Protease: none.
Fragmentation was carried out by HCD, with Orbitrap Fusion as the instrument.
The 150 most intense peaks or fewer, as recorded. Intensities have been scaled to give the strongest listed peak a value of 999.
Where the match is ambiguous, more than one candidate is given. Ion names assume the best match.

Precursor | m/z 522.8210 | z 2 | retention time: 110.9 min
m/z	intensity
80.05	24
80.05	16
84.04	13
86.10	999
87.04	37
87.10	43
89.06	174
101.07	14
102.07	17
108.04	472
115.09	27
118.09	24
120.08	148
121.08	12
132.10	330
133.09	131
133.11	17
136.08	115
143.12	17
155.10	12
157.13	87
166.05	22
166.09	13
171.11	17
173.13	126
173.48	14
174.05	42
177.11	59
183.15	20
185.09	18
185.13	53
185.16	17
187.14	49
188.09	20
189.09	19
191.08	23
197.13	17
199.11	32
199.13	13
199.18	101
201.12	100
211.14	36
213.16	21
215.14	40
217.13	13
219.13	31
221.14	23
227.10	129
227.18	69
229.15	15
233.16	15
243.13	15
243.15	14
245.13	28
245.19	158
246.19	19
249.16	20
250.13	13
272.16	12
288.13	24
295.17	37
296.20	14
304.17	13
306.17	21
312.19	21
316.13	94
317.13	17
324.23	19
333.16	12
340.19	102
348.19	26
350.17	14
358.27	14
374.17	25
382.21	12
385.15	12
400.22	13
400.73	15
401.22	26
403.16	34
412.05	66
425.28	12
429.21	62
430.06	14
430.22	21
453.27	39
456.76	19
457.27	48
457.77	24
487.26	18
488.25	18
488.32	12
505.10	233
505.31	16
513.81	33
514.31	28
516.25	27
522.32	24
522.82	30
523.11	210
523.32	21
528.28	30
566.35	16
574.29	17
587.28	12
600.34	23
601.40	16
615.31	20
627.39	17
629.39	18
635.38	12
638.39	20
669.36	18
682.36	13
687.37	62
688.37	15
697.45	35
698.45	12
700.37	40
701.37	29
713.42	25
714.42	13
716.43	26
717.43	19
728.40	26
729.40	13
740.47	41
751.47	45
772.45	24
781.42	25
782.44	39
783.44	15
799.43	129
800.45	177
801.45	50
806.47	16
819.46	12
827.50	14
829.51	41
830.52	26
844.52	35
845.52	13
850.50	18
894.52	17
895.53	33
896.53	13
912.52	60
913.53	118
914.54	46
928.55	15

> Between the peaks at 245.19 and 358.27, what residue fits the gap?
A difference of 113.08 is observed; it matches leucine or isoleucine (L/I), residue mass 113.08.

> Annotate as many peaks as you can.
132.10 (y1+ +I), 245.19 (y2+ +L), 358.27 (y3+ +L), 697.45 (y6+ +PEI), 844.52 (y7+ +F), 201.12 (b2+ +SL), 348.19 (b3+ +F), 574.29 (b5+ +PE), 687.37 (b6+ +I), 800.45 (b7+ +L), 913.53 (b8+ +L), 227.18 (y2-H2O+), 669.36 (b6-H2O+), 782.44 (b7-H2O+), 895.53 (b8-H2O+), 173.13 (a2+), 772.45 (a7+), 522.82 (precursor++), 340.19 (int. PEI), 374.17 (int. FPE), 453.27 (int. PEIL), 487.26 (int. LFPE), 566.35 (int. PEILL), 84.04 (immonium E-H2O), 86.10 (immonium L/I), 120.08 (immonium F), 87.10 (immonium L/I iso1), 121.08 (immonium F iso1), 133.11 (y1+ iso1), 246.19 (y2+ iso1), 523.32 (precursor++ iso1), 688.37 (b6+ iso1), 698.45 (y6+ iso1), 783.44 (b7-H2O+ iso1), 801.45 (b7+ iso1), 845.52 (y7+ iso1), 896.53 (b8-H2O+ iso1), 914.54 (b8+ iso1)

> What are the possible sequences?
SLFPEILLI (99%)

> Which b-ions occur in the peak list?
b2, b3, b5, b6, b7 and b8.